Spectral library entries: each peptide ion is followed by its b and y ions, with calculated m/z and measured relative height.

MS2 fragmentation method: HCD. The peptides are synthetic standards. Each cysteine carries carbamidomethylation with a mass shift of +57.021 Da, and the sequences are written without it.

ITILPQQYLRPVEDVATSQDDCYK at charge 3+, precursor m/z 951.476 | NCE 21
215.1390 [9][b2]  328.2231 [23][b3]  441.3072 [23][b4]
585.2337 [2][y4]  613.8664 [4][b10++]  813.8513 [4][y14++]
828.3193 [2][y6]  833.9618 [2][b14++]  883.4960 [5][b15++]
891.9018 [7][y15++]  915.3513 [4][y7]  919.0145 [4][b16++]
948.4438 [2][y16++]  969.5384 [2][b17++]  1016.3989 [7][y8]
1029.9755 [4][y17++]  1070.6245 [1][b9]  1087.4360 [7][y9]
1094.0048 [2][y18++]  1158.0341 [1][y19++]  1186.5045 [1][y10]
1206.5604 [100][y20++]  1226.7256 [2][b10]  1263.1025 [15][y21++]
1319.6445 [10][y22++]  1370.1683 [1][y23++]  1626.6952 [2][y14]

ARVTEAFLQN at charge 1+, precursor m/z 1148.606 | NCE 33
228.1455 [31][b2]  261.1194 [25][y2]  327.2139 [15][b3]
374.2034 [11][y3]  428.2616 [10][b4]  521.2719 [7][y4]
557.3042 [93][b5]  592.3090 [6][y5]  628.3413 [22][b6]
775.4097 [30][b7]  888.4938 [36][b8]  1016.5524 [100][b9]

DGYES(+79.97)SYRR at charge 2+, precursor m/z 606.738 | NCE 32
173.0557 [3][b2]  175.1190 [29][y1]  291.1613 [13][y4++]
331.2201 [4][y2]  336.1190 [8][b3]  374.6605 [6][y5++]
465.1616 [2][b4]  520.7135 [4][y7++]  549.2242 [100][y8++]
581.3154 [9][y4]  748.3138 [4][y5]

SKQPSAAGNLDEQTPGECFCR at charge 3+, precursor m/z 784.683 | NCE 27
175.1190 [3][y1]  216.1343 [9][b2]  335.1496 [4][y2]
344.1928 [8][b3]  463.1864 [56][y7++]  513.7102 [7][y8++]
535.2673 [2][b11++]  599.3148 [3][b6]  642.2487 [9][y4]
663.8179 [5][b13++]  670.3519 [3][b7]  714.3417 [8][b14++]
727.3734 [3][b8]  771.2913 [2][y5]  828.3127 [12][y6]
925.3655 [100][y7]  954.5003 [3][b10]  1026.4132 [20][y8]
1069.5272 [6][b11]  1154.4717 [3][y9]  1198.5698 [4][b12]
1283.5143 [2][y10]  1427.6761 [9][b14]

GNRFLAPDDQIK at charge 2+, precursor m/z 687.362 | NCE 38
147.1128 [37][y1]  172.0717 [3][b2]  260.1969 [13][y2]
328.1728 [15][b3]  378.7112 [2][b7++]  388.2554 [3][y3]
475.2412 [7][b4]  493.7382 [1][b9++]  503.2824 [6][y4]
588.3253 [21][b5]  659.3624 [64][b6]  715.3621 [7][y6]
756.4152 [2][b7]  786.3992 [3][y7]  871.4421 [31][b8]
986.4690 [100][b9]  1114.5276 [22][b10]

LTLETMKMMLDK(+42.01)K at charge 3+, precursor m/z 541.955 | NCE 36
147.1128 [26][y1]  215.1390 [72][b2]  317.2183 [100][y2]
432.2453 [30][y3]  468.2563 [17][y7++]  533.7765 [7][y8++]
545.3293 [29][y4]  584.3004 [21][y9++]  648.8217 [19][y10++]
676.3698 [37][y5]  705.3637 [19][y11++]  755.8875 [20][y12++]
807.4103 [64][y6]  935.5052 [35][y7]  1066.5458 [18][y8]
1079.5298 [2][b9]  1167.5934 [18][y9]  1296.6360 [10][y10]

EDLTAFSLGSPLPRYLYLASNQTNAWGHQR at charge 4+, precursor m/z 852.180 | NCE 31
175.1190 [30][y1]  245.0768 [100][b2]  303.1775 [37][y2]
342.1722 [7][y5++]  358.1609 [28][b3]  377.6908 [7][y6++]
434.7123 [8][y7++]  440.2365 [23][y3]  459.2086 [22][b4]
485.2361 [11][y8++]  497.2579 [86][y4]  530.2457 [15][b5]
549.2654 [7][y9++]  606.2869 [10][y10++]  649.8029 [19][y11++]
677.3141 [17][b6]  683.3372 [68][y5]  685.3214 [18][y12++]
725.6996 [7][y18+++]  754.3743 [49][y6]  764.3461 [6][b7]
795.7452 [10][y20+++]  824.7559 [10][y21+++]  843.7631 [25][y22+++]
868.4172 [69][y7]  881.4577 [13][y23+++]  910.4684 [16][y24+++]
959.4912 [23][y25+++]  961.4688 [6][y16++]  969.4650 [86][y8]
1088.0458 [13][y18++]  1097.5236 [23][y9]  1193.1141 [49][y20++]
1211.5664 [18][y10]  1236.6302 [16][y21++]  1265.1409 [41][y22++]
1298.5985 [33][y11]  1321.6830 [11][y23++]  1365.1990 [10][y24++]
1369.6356 [24][y12]